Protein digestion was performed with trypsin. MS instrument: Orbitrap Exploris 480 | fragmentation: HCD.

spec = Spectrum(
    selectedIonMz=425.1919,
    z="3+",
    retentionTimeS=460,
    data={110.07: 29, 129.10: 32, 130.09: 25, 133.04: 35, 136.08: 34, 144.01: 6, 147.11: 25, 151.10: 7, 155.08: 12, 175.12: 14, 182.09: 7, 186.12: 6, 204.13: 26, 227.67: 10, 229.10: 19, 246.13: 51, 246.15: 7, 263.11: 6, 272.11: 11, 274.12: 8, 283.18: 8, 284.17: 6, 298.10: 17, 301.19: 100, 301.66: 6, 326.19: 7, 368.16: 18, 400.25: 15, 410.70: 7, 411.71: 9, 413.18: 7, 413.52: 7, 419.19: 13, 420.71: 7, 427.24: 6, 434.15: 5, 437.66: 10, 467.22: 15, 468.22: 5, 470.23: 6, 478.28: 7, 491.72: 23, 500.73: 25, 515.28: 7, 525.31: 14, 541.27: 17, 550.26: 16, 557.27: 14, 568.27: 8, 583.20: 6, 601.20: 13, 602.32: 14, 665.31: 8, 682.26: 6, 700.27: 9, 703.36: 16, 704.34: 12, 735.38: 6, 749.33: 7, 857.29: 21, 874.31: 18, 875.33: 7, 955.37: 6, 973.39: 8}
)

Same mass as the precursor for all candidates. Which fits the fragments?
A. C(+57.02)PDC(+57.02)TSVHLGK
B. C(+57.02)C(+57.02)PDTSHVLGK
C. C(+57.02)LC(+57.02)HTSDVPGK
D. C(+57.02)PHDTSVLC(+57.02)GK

C, which is C(+57.02)LC(+57.02)HTSDVPGK.

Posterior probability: 99%
Marked peaks:
147.11  y1 +K
204.13  y2 +G
301.19  y3 +P
151.10  y3++
400.25  y4 +V
515.28  y5 +D
602.32  y6 +S
301.66  y6++
703.36  y7 +T
420.71  y8++ +H
500.73  y9++ +C(+57.02)
557.27  y10++ +L
274.12  b2 +C(+57.02)L
434.15  b3 +C(+57.02)
874.31  b7
437.66  b7++
973.39  b8 +V
129.10  y1-H2O
130.09  y1-NH3
186.12  y2-H2O
283.18  y3-H2O
411.71  y8-H2O++
491.72  y9-H2O++
955.37  b8-H2O
133.04  a1
246.13  a2
419.19  parent-H2O+++
155.08  internal-PG
298.10  internal-C(+57.02)H
110.07  imm H